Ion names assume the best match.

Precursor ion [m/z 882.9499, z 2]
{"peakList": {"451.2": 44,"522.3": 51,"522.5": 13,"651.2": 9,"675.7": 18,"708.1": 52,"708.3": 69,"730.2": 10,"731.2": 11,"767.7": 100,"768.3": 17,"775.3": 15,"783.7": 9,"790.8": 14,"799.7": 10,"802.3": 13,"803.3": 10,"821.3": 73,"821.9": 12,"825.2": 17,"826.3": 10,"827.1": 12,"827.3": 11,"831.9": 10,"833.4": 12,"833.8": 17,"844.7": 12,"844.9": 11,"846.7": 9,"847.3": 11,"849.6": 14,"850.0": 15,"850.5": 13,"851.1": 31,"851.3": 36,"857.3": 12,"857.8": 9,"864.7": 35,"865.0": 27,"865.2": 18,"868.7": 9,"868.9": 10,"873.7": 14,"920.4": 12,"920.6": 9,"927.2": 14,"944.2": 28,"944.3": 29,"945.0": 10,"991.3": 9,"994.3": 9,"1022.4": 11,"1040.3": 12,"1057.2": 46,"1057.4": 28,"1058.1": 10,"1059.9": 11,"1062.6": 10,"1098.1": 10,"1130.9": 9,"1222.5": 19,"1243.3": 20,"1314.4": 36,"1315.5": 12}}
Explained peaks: [(451.2, "y(1)"), (522.3, "y(2)"), (651.2, "y(3)"), (708.3, "y(4)"), (731.2, "b(7)"), (767.7, "y(12)(2+)"), (821.3, "y(5)"), (827.1, "b(8)-H2O"), (873.7, "prec-H2O(2+)"), (920.4, "y(6)"), (927.2, "b(9)-NH3"), (944.3, "b(9)"), (1040.3, "b(10)-NH3"), (1057.2, "b(10)"), (1222.5, "y(9)"), (1243.3, "b(12)"), (1314.4, "b(13)"), (1315.5, "b(13) 13C")]
Peptide call: DDPSQSTNVLGEAK[TMTpro]
Assignment confidence: 99%
Close rivals: -
Modifications: a TMTpro tag on K14
Calculated mass: 1763.8862 Da
Mass error: -0.5 ppm
Cleavages seen: 9 of 13
Order not fixed by the main ion series: P3-Q5, S6-T7

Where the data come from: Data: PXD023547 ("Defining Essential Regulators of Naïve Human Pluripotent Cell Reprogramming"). Organism(s): Homo sapiens. Conditions of this sample: material: pluripotent stem cell chromatin; extract: anti-PCGF3+5 chromatin immunoprecipitation (RIME). Cleaved with trypsin. Acquisition details: instrument Orbitrap Fusion Lumos, fragmentation CID. Fragment m/z values are accurate only to about 0.5.